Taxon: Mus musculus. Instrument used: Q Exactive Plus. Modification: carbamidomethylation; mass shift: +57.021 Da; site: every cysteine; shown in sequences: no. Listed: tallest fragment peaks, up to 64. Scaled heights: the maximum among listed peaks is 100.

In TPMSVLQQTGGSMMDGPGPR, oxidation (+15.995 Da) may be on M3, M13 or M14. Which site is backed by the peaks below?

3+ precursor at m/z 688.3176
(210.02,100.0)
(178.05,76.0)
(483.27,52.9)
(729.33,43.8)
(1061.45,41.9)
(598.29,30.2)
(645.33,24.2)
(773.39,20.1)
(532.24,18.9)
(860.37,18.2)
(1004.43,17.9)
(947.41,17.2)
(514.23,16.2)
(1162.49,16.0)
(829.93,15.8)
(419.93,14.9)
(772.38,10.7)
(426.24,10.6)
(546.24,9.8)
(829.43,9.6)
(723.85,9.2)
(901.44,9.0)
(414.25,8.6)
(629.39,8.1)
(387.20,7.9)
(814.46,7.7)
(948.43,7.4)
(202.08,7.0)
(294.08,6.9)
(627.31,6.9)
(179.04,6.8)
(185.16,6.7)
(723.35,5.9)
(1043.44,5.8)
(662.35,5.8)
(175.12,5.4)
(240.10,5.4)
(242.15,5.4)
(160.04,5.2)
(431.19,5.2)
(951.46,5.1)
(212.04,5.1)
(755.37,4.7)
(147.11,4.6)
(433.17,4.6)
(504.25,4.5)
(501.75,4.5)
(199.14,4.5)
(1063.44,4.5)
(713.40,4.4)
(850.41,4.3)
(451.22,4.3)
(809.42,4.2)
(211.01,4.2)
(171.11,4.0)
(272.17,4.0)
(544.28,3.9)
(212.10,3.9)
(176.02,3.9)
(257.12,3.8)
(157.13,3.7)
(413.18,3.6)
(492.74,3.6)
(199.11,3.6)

The modification is located at M3, i.e. TPM[Oxidation]SVLQQTGGSMMDGPGPR. b6+ at 645.33, b7+ at 773.39 and y11+ at 1061.45: consistent with M3, not with M13. Looking at b6+ at 645.33, y7+ at 729.33 and y11+ at 1061.45, the match is with M3, not with M14.

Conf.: 0.99
Annotated peaks: 483.27 -> y5+; 729.33 -> y7+; 1061.45 -> y11+; 598.29 -> y6+; 645.33 -> b6+; 773.39 -> b7+; 532.24 -> b5+; 860.37 -> y8+; 1004.43 -> y10+; 514.23 -> b5-H2O+; 1162.49 -> y12+; 426.24 -> y4+; 901.44 -> b8+; 202.08 -> int GGS; 627.31 -> b6-H2O+; 1043.44 -> y11-H2O+; 175.12 -> y1+; 242.15 -> int LQ; 431.19 -> int PM[Oxidation]SV; 755.37 -> b7-H2O+; 433.17 -> b4+; 504.25 -> a5+; 171.11 -> a2+; 272.17 -> y2+; 544.28 -> int PM[Oxidation]SVL; 212.10 -> int GPG; 257.12 -> int QQ; 199.11 -> b2+